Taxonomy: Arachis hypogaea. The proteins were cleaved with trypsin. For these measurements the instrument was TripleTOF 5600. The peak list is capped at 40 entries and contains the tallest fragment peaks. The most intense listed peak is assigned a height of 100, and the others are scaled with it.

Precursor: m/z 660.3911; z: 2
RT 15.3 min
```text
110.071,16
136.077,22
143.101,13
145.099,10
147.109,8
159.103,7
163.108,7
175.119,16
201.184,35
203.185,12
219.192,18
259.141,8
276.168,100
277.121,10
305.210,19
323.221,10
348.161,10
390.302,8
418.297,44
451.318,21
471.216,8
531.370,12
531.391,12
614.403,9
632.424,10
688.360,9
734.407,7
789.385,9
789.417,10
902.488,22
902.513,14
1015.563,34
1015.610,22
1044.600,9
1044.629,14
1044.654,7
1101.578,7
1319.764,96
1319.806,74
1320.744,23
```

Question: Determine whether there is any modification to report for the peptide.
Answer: Yes, it bears an iTRAQ 8-plex tag on the N-terminus.

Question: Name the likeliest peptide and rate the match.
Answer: [iTRAQ8plex]-LITVTPDTR, probability 0.99

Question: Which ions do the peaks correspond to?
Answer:
175.119,y1
276.168,y2
688.360,y6
789.417,y7
902.488,y8
418.297,b1
531.370,b2
632.424,b3
1044.629,b7
259.141,y2-17
471.216,y4-17
390.302,a1
305.210,tag ion